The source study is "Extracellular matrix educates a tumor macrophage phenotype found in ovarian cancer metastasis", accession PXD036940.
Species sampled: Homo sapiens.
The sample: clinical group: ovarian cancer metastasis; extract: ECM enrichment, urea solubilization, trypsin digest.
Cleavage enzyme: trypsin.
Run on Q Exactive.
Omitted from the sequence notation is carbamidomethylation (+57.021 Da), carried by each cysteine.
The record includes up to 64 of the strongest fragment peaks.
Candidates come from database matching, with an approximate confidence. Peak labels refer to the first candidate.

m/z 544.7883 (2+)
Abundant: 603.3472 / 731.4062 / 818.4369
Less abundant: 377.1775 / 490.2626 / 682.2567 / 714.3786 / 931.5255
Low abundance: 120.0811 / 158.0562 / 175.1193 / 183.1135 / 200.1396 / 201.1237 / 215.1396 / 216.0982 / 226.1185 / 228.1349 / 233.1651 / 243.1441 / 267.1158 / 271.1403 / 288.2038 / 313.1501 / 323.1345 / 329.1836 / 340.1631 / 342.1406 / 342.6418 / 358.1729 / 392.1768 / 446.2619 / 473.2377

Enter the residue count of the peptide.
The peptide is 9 residues long.

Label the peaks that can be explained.
- 175.1193: y(1)
- 377.1775: y(3)
- 490.2626: y(4)
- 603.3472: y(5)
- 731.4062: y(6)
- 818.4369: y(7)
- 931.5255: y(8)
- 158.0562: b(1)
- 271.1403: b(2)
- 358.1729: b(3)
- 473.2377: y(4)-NH3
- 714.3786: y(6)-NH3
- 340.1631: b(3)-H2O
- 243.1441: a(2)
- 183.1135: LS-H2O internal
- 201.1237: LS internal
- 216.0982: SQ internal
- 329.1836: LSQ internal

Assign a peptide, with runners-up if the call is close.
[Carbamyl]-NLSQILSDR
Reliability: 90%
Alternative assignments: none found

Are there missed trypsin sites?
There are none.

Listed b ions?
b1, b2 and b3.

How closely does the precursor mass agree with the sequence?
The deviation from the calculated m/z of 544.7884 is -0.1 ppm.

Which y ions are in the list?
y1, y3, y4, y5, y6, y7 and y8.